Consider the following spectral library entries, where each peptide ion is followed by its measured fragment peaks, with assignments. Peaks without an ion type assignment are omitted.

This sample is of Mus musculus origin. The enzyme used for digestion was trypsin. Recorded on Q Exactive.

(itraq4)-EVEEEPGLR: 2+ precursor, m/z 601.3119
112.087 3 <Imm-R-NH3>
145.108 45 <cleaved tag>
155.082 8 <internal PG>
158.092 10 <y1-NH3>
175.119 44 <y1>
229.118 3 <internal VE>
241.082 4 <internal EE-H2O>
246.156 38 <a1>
259.092 6 <internal EE>
268.166 9 <internal PGL>
271.176 5 <y2-NH3>
274.152 51 <b1>
288.203 3 <y2>
328.198 5 <y3-NH3>
345.225 7 <y3>
358.158 3 <internal VEE>
373.220 18 <b2>
388.135 3 <internal EEE>
424.266 2 <y4-H2O>
425.251 44 <y4-NH3>
442.277 100 <y4>
474.269 5 <a3>
502.263 23 <b3>
553.310 5 <y5-H2O>
554.291 2 <y5-NH3>
571.320 18 <y5>
592.308 5 <precursor-H2O++>
603.311 4 <a4>
631.307 24 <b4>
682.352 3 <y6-H2O>
700.363 22 <y6>
732.355 4 <a5>
742.339 4 <b5-H2O>
760.349 26 <b5>
811.395 5 <y7-H2O>
829.406 25 <y7>
914.423 6 <b7>
928.474 42 <y8>
Match probability: 0.99

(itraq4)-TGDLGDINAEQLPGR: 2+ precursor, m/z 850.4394
145.109 31 <cleaved tag>
158.092 9 <y1-NH3>
175.119 43 <y1>
218.161 18 <a1>
232.141 6 <y2>
246.157 14 <b1>
312.167 32 <y3-NH3>
329.192 40 <y3>
414.199 42 <internal DINA>
418.205 100 <b3>
442.275 11 <y4>
531.292 9 <b4>
570.334 14 <y5>
588.311 9 <b5>
703.339 31 <b6>
753.388 6 <y7-NH3>
816.425 7 <b7>
884.461 10 <y8>
930.471 10 <b8>
997.539 38 <y9>
1169.588 17 <y11>
1282.666 29 <y12>
1454.728 9 <y14>
Match probability: 0.99

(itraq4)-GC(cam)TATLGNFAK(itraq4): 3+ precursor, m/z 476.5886
120.081 50 <Imm-F>
145.108 29 <cleaved tag>
172.071 7 <internal GN>
202.130 6 <b1>
291.215 100 <y1>
334.166 6 <a2>
345.225 32 <y2-NH3>
362.161 14 <b2>
362.252 90 <y2>
435.214 6 <a3>
445.199 17 <b3-H2O>
463.209 27 <b3>
506.252 8 <a4>
509.320 30 <y3>
516.236 15 <b4-H2O>
534.247 37 <b4>
606.338 6 <y4-NH3>
607.298 6 <a5>
617.283 74 <b5-H2O>
623.365 10 <y4>
635.294 29 <b5>
663.359 25 <y5-NH3>
680.385 21 <y5>
730.367 6 <b6-H2O>
805.398 12 <b7>
919.440 6 <b8>
Match probability: 0.99